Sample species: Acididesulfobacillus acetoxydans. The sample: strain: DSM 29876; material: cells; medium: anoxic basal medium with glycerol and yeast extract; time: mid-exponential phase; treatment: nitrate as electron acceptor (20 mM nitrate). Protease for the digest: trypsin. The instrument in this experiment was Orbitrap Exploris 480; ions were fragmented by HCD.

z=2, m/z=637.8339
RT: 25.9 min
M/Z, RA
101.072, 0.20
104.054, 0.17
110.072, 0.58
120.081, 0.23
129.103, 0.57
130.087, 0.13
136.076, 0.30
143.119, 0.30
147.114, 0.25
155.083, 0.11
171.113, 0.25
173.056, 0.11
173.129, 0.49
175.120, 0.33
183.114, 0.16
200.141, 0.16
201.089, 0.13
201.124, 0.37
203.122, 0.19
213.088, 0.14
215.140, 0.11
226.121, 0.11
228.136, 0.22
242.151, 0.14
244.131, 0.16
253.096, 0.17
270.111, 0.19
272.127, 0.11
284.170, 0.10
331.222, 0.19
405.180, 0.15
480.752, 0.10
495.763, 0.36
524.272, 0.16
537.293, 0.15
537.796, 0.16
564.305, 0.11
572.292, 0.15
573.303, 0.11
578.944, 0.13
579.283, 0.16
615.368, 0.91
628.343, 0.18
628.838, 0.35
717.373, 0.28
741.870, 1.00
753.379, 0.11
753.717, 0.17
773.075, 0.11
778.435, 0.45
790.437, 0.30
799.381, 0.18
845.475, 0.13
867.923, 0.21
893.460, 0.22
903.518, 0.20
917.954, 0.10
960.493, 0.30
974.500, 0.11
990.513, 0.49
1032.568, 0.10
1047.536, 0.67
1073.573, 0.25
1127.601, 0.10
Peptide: GAVGPDYPVLMR
Confidence: confident, 99%
Modifications: none
Chemical formula: C57H91N15O16S
Calculated monoisotopic mass: 1273.6489 Da
Precursor mass error: +3.4 ppm
From protein: NADH oxidase (DEACI_1308, A0A8S0W3M4)
Organism: Acididesulfobacillus acetoxydans
Precursor neutral mass: 1273.653 Da
Residues whose order the peaks leave open: G1-V3, P8-M11
Peak assignments:
615.368: y5
1047.536: y9
990.513: y8
778.435: y6
495.763: y8(2+)
175.120: y1
136.076: Imm-Y
228.136: b3
893.460: y7
101.072: a2
270.111: int(GPD)
104.054: Imm-M
200.141: a3
524.272: y9(2+)
Probably mixed in: GLAELSSLEVQK (2+), giving y1 147.114, b2 171.113, b3 242.151, y7 790.437, y8 903.518, y9 1032.568, b11 1127.601